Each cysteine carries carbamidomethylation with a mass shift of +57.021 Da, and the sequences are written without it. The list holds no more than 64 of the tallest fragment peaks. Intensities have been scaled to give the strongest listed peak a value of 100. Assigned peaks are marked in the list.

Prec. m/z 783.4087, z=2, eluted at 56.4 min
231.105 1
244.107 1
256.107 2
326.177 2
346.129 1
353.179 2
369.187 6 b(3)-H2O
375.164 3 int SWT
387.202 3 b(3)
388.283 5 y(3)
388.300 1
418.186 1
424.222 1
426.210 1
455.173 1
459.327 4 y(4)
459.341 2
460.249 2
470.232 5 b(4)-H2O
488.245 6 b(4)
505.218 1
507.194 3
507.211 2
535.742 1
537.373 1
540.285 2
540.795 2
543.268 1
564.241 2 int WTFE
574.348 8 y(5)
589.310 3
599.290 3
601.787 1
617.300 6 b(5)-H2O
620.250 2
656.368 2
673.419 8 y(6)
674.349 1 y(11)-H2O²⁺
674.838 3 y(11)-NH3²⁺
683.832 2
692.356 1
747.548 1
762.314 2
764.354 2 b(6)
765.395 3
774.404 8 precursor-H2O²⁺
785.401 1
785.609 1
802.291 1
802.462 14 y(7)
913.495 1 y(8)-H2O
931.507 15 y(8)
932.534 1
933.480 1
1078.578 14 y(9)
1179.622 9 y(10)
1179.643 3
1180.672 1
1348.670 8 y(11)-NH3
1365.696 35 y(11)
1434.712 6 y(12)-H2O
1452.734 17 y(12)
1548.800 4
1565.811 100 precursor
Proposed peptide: LSWTFEEVDAKLK
Posterior probability: 0.99
Could also be: none
Formula: C73H112N16O22; Calculated mass: 1564.8137 Da; Precursor error: -6.9 ppm; Cleavages seen: 10 of 12; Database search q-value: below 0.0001; Precursor neutral mass: 1564.803 Da; Stretches of unproven order: K11-K13

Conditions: Cleaved with trypsin.